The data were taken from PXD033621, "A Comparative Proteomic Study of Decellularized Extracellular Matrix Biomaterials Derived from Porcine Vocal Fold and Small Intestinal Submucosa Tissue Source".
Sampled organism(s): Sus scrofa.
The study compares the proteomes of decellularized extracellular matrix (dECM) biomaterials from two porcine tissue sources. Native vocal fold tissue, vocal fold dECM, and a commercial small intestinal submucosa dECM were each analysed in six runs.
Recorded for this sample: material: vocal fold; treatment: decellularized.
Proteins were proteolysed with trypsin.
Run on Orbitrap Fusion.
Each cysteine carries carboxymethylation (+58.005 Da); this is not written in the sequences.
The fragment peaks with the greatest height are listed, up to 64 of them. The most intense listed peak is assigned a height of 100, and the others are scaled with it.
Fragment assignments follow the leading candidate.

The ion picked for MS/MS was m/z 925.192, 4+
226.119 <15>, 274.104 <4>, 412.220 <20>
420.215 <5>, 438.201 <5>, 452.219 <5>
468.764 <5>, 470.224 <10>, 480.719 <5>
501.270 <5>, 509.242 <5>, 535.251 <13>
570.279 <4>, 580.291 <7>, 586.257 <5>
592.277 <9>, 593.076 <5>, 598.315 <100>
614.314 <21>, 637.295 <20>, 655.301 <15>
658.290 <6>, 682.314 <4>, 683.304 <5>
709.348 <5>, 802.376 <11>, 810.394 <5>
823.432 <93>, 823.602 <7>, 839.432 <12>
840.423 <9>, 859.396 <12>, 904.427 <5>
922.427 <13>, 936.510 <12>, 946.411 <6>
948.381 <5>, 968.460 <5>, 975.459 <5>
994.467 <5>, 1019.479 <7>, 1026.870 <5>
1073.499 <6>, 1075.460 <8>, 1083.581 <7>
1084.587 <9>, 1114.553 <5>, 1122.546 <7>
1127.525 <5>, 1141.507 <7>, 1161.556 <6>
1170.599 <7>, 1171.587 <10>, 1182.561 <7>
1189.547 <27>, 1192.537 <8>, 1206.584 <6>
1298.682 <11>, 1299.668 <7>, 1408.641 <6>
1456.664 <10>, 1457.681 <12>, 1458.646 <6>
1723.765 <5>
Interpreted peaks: 226.119: internal PQ, 274.104: b3, 412.220: y7++, 438.201: internal P(ox)GPP(ox)G, 468.764: y8++, 501.270: y4, 535.251: internal PP(ox)GPP(ox)G, 598.315: y5, 637.295: b8-H2O, 655.301: b8, 709.348: y6-NH3, 810.394: y14-NH3++, 823.432: y7, 904.427: b11-H2O, 922.427: b11, 936.510: y8, 1019.479: b12, 1083.581: y9, 1084.587: y9 M+1, 1161.556: a14, 1170.599: y10, 1189.547: b14, 1206.584: y23++, 1299.668: y11-H2O, 1408.641: y28-NH3++, 1456.664: b17, 1723.765: b20
Putative peptide: TGDAGPVGPP(ox)GPP(ox)GPP(ox)GP(ox)PGPPSGGFDFSFLPQPPQEK [very low] or TGDAGPVGP(ox)PGPP(ox)GPP(ox)GPP(ox)GPPSGGFDFSFLPQPPQEK [very low]
Observed mass: 3696.739 Da